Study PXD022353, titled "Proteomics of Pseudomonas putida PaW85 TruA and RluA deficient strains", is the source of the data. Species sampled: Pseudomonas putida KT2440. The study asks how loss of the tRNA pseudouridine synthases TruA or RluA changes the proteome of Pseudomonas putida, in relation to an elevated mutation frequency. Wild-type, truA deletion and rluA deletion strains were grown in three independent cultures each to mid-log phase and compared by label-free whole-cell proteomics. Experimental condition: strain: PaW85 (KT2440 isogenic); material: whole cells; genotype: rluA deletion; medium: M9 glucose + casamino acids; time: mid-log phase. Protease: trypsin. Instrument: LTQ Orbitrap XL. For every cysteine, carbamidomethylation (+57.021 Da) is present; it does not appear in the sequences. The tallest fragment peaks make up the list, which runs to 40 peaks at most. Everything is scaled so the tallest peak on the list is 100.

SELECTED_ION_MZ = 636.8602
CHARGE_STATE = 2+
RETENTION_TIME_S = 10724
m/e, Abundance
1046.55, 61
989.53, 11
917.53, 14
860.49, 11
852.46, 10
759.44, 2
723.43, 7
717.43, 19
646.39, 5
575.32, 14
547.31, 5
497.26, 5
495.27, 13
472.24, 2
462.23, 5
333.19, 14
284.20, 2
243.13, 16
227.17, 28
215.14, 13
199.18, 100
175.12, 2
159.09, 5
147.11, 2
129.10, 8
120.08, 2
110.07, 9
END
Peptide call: LLGETAIIEWK
Reliability: high, 99%
Modifications: none | Elemental formula: C60H97N13O17 | Calculated mass: 1271.7125 Da | Explained intensity: 79% | Protein match: DUF2288 domain-containing protein (PP_1142, Q88NR3) | Species: Pseudomonas putida | Observed mass: 1271.706 Da | Order not shown by the fragments: A6-I7
Fragment ions: a2 (199.18) | y9 (1046.55) | b2 (227.17) | internal IE (243.13) | y2 (333.19) | y4 (575.32) | internal IE-CO (215.14) | y8 2+ (495.27) | y7 (860.49) | y8 (989.53) | y1-H2O (129.10) | imm(W) (159.09) | y3 (462.23) | b3 (284.20) | y1 (147.11) | y6 (759.44)